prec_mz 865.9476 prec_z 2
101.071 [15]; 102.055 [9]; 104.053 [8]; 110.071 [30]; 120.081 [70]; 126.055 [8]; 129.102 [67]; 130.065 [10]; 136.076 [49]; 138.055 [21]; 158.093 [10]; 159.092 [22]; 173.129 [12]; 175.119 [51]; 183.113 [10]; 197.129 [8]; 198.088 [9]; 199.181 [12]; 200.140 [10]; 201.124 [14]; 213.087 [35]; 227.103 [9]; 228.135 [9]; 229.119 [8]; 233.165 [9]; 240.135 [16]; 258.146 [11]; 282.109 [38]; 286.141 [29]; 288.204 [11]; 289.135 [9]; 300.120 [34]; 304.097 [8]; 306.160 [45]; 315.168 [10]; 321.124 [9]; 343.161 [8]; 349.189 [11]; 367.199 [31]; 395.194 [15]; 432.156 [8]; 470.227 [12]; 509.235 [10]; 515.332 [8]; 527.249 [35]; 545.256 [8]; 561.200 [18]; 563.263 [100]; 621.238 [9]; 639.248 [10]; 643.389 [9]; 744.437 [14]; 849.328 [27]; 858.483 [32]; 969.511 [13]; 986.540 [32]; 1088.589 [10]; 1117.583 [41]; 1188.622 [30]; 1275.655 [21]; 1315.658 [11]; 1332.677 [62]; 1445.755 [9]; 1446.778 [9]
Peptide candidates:
1. GDILGSAMQNTQNLLR, probability 99%
Chemical formula: C71H123N23O25S | Calculated monoisotopic mass: 1729.8781 Da | Share of listed intensity explained: 31% | Bonds covered: 12 of 15 | Source protein: Alpha-2-macroglobulin (LOC113922167, A0A6J2D0A8) | Species: Zalophus californianus | Neutral mass: 1729.881 Da | Order not shown by the fragments: G1-I3, N13-L14
What each peak is:
101.071 [15] "imm Q"; 102.055 [9] "n/a"; 104.053 [8] "imm M"; 110.071 [30] "n/a"; 120.081 [70] "n/a"; 126.055 [8] "n/a"; 129.102 [67] "n/a"; 130.065 [10] "n/a"; 136.076 [49] "n/a"; 138.055 [21] "n/a"; 158.093 [10] "y1-NH3"; 159.092 [22] "n/a"; 173.129 [12] "n/a"; 175.119 [51] "y1"; 183.113 [10] "n/a"; 197.129 [8] "n/a"; 198.088 [9] "n/a"; 199.181 [12] "n/a"; 200.140 [10] "n/a"; 201.124 [14] "n/a"; 213.087 [35] "n/a"; 227.103 [9] "n/a"; 228.135 [9] "n/a"; 229.119 [8] "n/a"; 233.165 [9] "n/a"; 240.135 [16] "n/a"; 258.146 [11] "a3"; 282.109 [38] "n/a"; 286.141 [29] "b3"; 288.204 [11] "y2"; 289.135 [9] "n/a"; 300.120 [34] "n/a"; 304.097 [8] "n/a"; 306.160 [45] "n/a"; 315.168 [10] "n/a"; 321.124 [9] "n/a"; 343.161 [8] "n/a"; 349.189 [11] "n/a"; 367.199 [31] "n/a"; 395.194 [15] "n/a"; 432.156 [8] "n/a"; 470.227 [12] "n/a"; 509.235 [10] "n/a"; 515.332 [8] "y4"; 527.249 [35] "n/a"; 545.256 [8] "n/a"; 561.200 [18] "n/a"; 563.263 [100] "n/a"; 621.238 [9] "n/a"; 639.248 [10] "n/a"; 643.389 [9] "y5"; 744.437 [14] "y6"; 849.328 [27] "n/a"; 858.483 [32] "y7"; 969.511 [13] "y8-NH3"; 986.540 [32] "y8"; 1088.589 [10] "n/a"; 1117.583 [41] "y9"; 1188.622 [30] "y10"; 1275.655 [21] "y11"; 1315.658 [11] "y12-NH3"; 1332.677 [62] "y12"; 1445.755 [9] "y13"; 1446.778 [9] "n/a"

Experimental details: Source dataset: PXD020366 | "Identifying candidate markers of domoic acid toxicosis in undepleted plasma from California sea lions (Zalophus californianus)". The sample was obtained from Zalophus californianus. Plasma diluted, reduced (DTT), alkylated (chloroacetamide), LysC/trypsin digested, C18 spin-column cleanup; nanoLC C18 65 min gradient on Orbitrap Fusion Lumos, positive mode, data-dependent HCD, high-resolution MS1 and MS2, label-free MS1 quantification. Digestion: trypsin. Spectrometer: Orbitrap Fusion Lumos.